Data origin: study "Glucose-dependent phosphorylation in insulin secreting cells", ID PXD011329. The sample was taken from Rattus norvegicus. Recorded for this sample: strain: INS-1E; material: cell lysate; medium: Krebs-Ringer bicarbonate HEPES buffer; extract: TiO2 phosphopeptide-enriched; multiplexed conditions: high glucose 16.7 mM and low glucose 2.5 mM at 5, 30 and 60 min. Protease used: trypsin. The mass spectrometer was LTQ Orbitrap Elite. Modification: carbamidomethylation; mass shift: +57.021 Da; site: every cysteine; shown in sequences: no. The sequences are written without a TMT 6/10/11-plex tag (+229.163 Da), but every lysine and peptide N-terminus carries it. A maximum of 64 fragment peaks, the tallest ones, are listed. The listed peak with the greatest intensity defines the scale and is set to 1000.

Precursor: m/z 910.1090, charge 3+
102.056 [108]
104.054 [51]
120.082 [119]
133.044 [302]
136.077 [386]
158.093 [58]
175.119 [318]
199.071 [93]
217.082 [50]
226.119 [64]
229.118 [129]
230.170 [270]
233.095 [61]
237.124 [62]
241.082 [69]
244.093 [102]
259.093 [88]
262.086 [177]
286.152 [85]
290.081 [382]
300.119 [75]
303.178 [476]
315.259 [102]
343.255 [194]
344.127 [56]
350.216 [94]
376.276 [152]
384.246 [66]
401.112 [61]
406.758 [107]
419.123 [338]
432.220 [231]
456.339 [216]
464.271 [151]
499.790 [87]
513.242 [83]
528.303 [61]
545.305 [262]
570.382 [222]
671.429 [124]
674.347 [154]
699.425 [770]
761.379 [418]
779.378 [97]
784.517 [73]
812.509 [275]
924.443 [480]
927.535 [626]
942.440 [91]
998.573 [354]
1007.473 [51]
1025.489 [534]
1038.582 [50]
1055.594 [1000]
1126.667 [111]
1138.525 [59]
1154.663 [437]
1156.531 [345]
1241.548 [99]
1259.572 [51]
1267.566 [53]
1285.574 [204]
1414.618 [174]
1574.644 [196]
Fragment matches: 175.119 [y1 +R] | 303.178 [y2 +Q] | 432.220 [y3 +E] | 545.305 [y4 +I] | 674.347 [y5 +E] | 761.379 [y6 +S] | 924.443 [y7 +Y] | 1025.489 [y8 +T] | 1156.531 [y9 +M] | 1285.574 [y10 +E] | 1414.618 [y11 +E] | 1574.644 [y12 +C] | 343.255 [b1 +I] | 456.339 [b2 +L] | 570.382 [b3 +N] | 699.425 [b4 +E] | 812.509 [b5 +I] | 927.535 [b6 +D] | 998.573 [b7 +A] | 1055.594 [b8 +G] | 1154.663 [b9 +V] | 158.093 [y1-NH3] | 286.152 [y2-NH3] | 1007.473 [y8-H2O] | 1138.525 [y9-H2O] | 1267.566 [y10-H2O] | 315.259 [a1] | 671.429 [a4] | 784.517 [a5] | 1126.667 [a9] | 199.071 [internal-SE-H2O] | 217.082 [internal-SE] | 229.118 [internal-ID] | 233.095 [internal-MT] | 241.082 [internal-EE-H2O] | 244.093 [internal-NE] | 259.093 [internal-EE] | 262.086 [internal-CE-CO] | 290.081 [internal-CE] | 401.112 [internal-CEE-H2O] | 419.123 [internal-CEE] | 102.056 [imm. E] | 104.054 [imm. M] | 133.044 [imm. C(cam)] | 136.077 [imm. Y] | 230.170 [intact tag]
Top hit: ILNEIDAGVCEEMTYSEIEQR (prob. 0.99)
Modified residues: only the fixed ones
Theoretical neutral mass: 2727.2934 Da
Error: +4.3 ppm
Protein: 6-phosphofructo-2-kinase/fructose-2,6-bisphosphatase 2 (Pfkfb2, Q9JJH5)
Protein positions: 326-346
Species: Rattus norvegicus